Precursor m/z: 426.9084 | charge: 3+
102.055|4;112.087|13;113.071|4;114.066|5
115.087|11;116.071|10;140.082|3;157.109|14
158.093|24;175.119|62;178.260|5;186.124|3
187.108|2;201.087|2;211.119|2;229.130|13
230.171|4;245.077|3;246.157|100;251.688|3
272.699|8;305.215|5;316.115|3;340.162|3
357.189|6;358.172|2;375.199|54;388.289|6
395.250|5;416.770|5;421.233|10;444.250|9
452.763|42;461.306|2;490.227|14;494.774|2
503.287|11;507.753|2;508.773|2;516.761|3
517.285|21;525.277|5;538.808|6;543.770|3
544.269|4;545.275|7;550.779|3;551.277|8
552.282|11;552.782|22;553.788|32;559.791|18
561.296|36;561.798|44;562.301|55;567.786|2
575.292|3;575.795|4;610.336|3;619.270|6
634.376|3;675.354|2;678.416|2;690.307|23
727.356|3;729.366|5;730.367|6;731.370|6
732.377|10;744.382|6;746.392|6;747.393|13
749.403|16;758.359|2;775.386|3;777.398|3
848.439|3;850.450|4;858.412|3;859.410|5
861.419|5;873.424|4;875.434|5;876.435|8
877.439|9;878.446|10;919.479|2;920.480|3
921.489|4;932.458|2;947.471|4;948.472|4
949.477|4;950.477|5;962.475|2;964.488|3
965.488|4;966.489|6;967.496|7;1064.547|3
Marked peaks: {"y1 +R": 175.119, "y2 +A": 246.157, "y3 +E": 375.199, "y4 +D": 490.227, "y5 +E": 619.270, "y6 +A": 690.307, "b4²⁺": 395.250, "b5²⁺ +D": 452.763, "b6²⁺ +E": 517.285, "y1-H2O": 157.109, "y1-NH3": 158.093, "y2-NH3": 229.130, "y3-H2O": 357.189, "y3-NH3": 358.172, "b5-NH3²⁺": 444.250, "b6-NH3²⁺": 508.773, "precursor-NH3³⁺": 421.233, "int. AE": 201.087, "int. ED": 245.077, "int. AED": 316.115, "Imm-E": 102.055, "Imm-R-NH3": 112.087, "cleaved tag": 305.215}
Rank 1: RK(tmtpro)AEDEAR
Assignment confidence: 99%
Modified residues: a TMTpro tag on K2; Calculated monoisotopic mass: 1277.7013 Da; Observed mass: 1277.703 Da

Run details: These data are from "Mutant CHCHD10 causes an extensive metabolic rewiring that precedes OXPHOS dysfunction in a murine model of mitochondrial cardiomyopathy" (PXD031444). The sample under study is from Mus musculus. Conditions of this sample: material: heart. Proteins were proteolysed with trypsin. Instrument: Orbitrap Fusion Lumos (fragmentation by HCD).